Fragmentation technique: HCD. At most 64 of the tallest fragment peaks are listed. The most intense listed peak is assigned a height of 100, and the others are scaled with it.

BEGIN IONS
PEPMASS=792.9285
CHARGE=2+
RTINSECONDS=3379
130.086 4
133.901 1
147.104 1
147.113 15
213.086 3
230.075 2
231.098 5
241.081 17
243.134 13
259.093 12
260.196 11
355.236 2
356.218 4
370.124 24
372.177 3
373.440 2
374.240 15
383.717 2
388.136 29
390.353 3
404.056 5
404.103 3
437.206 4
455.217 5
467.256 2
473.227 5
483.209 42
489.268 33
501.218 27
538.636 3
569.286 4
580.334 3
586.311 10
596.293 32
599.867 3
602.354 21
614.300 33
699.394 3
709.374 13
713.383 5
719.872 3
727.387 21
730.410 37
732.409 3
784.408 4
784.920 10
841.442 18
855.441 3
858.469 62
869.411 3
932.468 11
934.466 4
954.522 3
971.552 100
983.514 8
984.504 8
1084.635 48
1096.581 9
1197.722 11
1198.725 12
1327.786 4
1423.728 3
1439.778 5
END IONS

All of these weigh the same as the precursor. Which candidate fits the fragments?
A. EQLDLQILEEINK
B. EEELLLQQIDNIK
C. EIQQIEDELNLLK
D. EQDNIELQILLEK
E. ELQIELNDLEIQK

Answer: B, EEELLLQQIDNIK. Counting the matched b and y ions gives 2 for A, 18 for B, 3 for C, 1 for D and 2 for E.

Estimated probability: 99%
Labelled peaks:
147.113 y1
260.196 y2
374.240 y3
489.268 y4
602.354 y5
730.410 y6
858.469 y7
971.552 y8
1084.635 y9
1197.722 y10
259.093 b2
388.136 b3
501.218 b4
614.300 b5
727.387 b6
855.441 b7
983.514 b8
1096.581 b9
130.086 y1-NH3
713.383 y6-NH3
841.442 y7-NH3
954.522 y8-NH3
241.081 b2-H2O
370.124 b3-H2O
483.209 b4-H2O
596.293 b5-H2O
709.374 b6-H2O
231.098 a2
473.227 a4
586.311 a5
699.394 a6
784.408 parent-NH3(2+)
230.075 int DN
243.134 int EL
355.236 int LLQ
356.218 int ELL
372.177 int EEL
1198.725 y10 M+1